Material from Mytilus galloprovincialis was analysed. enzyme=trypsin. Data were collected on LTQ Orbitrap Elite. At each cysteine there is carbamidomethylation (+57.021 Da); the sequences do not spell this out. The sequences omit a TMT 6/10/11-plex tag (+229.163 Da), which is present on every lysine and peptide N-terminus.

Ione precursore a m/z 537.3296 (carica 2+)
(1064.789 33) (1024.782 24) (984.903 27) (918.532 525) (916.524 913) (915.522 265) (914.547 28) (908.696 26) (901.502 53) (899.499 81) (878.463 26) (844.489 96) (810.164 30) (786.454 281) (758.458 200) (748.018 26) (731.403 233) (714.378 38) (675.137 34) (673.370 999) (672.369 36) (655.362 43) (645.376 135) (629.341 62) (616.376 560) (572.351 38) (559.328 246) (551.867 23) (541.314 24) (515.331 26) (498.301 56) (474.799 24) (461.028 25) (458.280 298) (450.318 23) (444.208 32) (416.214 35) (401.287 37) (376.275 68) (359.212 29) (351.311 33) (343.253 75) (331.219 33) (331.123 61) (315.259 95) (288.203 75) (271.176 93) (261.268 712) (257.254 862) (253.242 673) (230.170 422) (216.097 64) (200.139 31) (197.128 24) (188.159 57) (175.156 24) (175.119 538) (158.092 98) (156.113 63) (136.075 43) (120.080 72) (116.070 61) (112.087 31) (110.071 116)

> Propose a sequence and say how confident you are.
IDTNILR, probability 0.98

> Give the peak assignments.
175.119	y(1)
288.203	y(2)
401.287	y(3)
515.331	y(4)
616.376	y(5)
731.403	y(6)
343.253	b(1)
458.280	b(2)
559.328	b(3)
673.370	b(4)
786.454	b(5)
158.092	y(1)-NH3
271.176	y(2)-NH3
498.301	y(4)-NH3
714.378	y(6)-NH3
541.314	b(3)-H2O
655.362	b(4)-H2O
315.259	a(1)
645.376	a(4)
758.458	a(5)
331.123	int(DTN)
444.208	int(DTNI)
112.087	R-NH3 immonium
230.170	whole tag

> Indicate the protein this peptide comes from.
Mitochondria-eating protein (MGAL_10B062570, A0A8B6BF25), residues 527 to 533 (other genes whose proteins hold it: 2).

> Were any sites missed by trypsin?
None were missed.